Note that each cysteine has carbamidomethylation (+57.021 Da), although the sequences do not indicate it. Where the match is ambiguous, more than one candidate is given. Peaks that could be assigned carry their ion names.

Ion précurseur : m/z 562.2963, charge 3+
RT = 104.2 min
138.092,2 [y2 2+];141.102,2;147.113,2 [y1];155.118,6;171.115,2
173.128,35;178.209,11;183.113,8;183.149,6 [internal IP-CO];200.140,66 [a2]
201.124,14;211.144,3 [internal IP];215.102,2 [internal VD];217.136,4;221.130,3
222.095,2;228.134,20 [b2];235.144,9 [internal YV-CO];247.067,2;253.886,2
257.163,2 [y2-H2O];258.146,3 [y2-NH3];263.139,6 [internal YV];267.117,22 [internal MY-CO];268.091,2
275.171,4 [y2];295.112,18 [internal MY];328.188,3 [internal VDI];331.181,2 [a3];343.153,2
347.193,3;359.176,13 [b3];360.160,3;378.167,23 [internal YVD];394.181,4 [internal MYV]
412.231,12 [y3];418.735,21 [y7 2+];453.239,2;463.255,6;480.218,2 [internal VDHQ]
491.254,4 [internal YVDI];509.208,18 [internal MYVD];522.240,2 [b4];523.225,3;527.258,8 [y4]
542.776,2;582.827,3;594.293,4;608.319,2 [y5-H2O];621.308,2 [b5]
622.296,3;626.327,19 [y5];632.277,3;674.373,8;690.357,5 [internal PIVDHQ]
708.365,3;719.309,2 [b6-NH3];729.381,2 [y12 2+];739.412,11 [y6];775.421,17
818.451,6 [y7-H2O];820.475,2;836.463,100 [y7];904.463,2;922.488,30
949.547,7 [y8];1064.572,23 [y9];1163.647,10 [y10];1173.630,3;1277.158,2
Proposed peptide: NLMYVDIPIVDHQK
Reliability: 99%
Theoretical neutral mass: 1683.8654 Da | Precursor mass error: +1.0 ppm | Cleavages seen: 12 of 13 | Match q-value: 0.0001 | Precursor neutral mass: 1683.867 Da | Order not shown by the fragments: N1-L2
Apparently also in the isolation window: SLFTDLVAEK (2+), giving b2 201.12, y3 347.19, y6 674.37, y7 775.42, y8 922.49

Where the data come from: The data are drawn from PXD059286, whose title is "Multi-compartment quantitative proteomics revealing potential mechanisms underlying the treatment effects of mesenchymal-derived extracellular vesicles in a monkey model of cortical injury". The sample material stems from Macaca mulatta. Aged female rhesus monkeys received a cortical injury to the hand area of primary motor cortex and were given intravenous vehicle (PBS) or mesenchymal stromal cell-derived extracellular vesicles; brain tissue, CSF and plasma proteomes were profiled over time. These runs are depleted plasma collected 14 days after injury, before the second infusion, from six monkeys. Experimental condition: material: depleted plasma; health: cortical injury of primary motor cortex; time: 14 days after injury (before second infusion). Enzyme: trypsin. The spectra come from Orbitrap Fusion Lumos, and fragmentation was by HCD.